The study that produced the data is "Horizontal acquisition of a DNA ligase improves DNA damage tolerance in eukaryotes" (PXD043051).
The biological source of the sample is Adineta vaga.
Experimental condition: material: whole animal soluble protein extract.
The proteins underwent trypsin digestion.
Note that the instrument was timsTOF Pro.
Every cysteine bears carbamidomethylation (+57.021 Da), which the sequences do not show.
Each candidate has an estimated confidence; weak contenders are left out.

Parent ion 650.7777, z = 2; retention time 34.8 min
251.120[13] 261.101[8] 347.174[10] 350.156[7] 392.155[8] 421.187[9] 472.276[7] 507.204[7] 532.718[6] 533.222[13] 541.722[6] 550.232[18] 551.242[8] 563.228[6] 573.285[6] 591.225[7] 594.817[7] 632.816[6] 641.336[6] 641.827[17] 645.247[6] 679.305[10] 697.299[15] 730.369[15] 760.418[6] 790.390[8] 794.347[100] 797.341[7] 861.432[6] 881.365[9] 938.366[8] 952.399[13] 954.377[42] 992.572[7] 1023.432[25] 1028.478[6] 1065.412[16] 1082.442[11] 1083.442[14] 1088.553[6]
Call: AFQCPFEGCGK
Conf.: firm, 99%
Other contenders: n/a
Modifications: only the fixed ones
Elemental formula: C56H81N15O17S2
Theoretical neutral mass: 1299.5376 Da
Precursor mass error: +2.5 ppm
Share of listed intensity explained: 54%
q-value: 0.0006
Residues the ladder does not order: A1-F2, G8-K11
Matched peaks: 421.19 y4, 550.23 y5, 697.30 y6, 794.35 y7, 954.38 y8, 1082.44 y9, 541.72 y9^2, 347.17 b3, 507.20 b4, 1065.41 y9-17, 532.72 y9-18^2, 533.22 FQCP internal, 591.23 PFEGC internal, 1083.44 y9 isotope